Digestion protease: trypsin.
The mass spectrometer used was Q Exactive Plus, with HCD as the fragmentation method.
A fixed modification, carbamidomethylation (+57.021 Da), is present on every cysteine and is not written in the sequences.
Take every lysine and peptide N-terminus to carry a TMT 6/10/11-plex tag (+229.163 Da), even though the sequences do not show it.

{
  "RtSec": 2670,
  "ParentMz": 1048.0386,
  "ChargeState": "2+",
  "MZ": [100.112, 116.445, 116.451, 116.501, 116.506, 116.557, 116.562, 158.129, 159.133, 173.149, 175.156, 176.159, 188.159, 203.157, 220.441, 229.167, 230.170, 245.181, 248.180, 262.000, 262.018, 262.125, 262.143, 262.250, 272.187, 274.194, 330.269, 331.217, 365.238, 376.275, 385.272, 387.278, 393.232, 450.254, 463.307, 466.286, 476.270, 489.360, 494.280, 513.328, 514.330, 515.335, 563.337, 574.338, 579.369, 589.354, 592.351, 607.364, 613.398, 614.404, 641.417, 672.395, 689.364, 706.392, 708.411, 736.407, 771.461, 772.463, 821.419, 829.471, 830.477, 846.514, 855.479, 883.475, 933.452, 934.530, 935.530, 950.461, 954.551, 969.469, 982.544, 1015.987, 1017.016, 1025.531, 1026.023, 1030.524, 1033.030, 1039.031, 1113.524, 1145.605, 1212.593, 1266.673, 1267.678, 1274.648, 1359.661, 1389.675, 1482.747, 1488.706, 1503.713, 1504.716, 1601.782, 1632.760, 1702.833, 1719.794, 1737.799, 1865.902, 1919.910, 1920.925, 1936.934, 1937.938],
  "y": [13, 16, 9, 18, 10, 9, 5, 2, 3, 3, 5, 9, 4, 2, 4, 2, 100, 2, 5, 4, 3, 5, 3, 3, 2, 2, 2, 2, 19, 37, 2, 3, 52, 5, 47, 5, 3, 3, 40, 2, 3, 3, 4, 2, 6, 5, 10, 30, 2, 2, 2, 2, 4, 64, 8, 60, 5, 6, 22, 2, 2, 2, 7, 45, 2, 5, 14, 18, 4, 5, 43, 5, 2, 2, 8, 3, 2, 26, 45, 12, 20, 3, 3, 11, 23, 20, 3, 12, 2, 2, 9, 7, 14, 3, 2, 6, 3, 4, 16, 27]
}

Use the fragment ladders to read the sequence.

Precursor: m/z 1048.0386; charge: 2+; neutral mass: 2094.063 Da.

We read the y series from the C-terminus, starting from water plus a proton (19.018):
y1 376.275: +357.257 = K(+229.16)
y2 463.307: +87.032 = S
y3 592.351: +129.044 = E
y4 706.392: +114.041 = N
y5 821.419: +115.027 = D
y6 950.461: +129.042 = E
y7 1113.524: +163.063 = Y
y8 1212.593: +99.069 = V
y9 1359.661: +147.068 = F
y10 1488.706: +129.045 = E
y11 1601.782: +113.076 = L/I
y12 1702.833: +101.051 = T
How far from the last y ion to MH+? 392.24 = Y with the terminal +229.16

b ladder, starting at 1.007 for a proton, read from the N-terminus:
b1 393.232: +392.225 = Y with the terminal +229.16
b2 494.280: +101.048 = T
b3 607.364: +113.084 = L/I
b4 736.407: +129.043 = E
b5 883.475: +147.068 = F
b6 982.544: +99.069 = V
b7 1145.605: +163.061 = Y
b8 1274.648: +129.043 = E
b9 1389.675: +115.027 = D
b10 1503.713: +114.038 = N
b11 1632.760: +129.047 = E
b12 1719.794: +87.034 = S
Going from the last b ion to the whole peptide (MH+ minus water): 357.27 = K(+229.16)

The matched sequence, YTLEFVYEDNESK, has a theoretical mass of 2094.056 Da. Caveat: nothing in these steps tells L from I.

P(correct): 99%
Peak identities: whole tag (230.170); y4 (706.392); b4 (736.407); b1 (393.232); y2 (463.307); y7 (1113.524); b5 (883.475); b6 (982.544); b2 (494.280); y1 (376.275); b3 (607.364); precursor-H2O²⁺ (1039.031); y9 (1359.661); y5 (821.419); b9 (1389.675); y8 (1212.593); a1 (365.238); y6 (950.461); y12 (1702.833); y10 (1488.706); b7 (1145.605); b8 (1274.648); y3 (592.351); y11 (1601.782); a4 (708.411); b11 (1632.760); a5 (855.479); a3 (579.369); a2 (466.286); b3-H2O (589.354); y4-NH3 (689.364); a6 (954.551); b2-H2O (476.270); b12 (1719.794); b10+i (1504.716); y3-H2O (574.338); b10 (1503.713)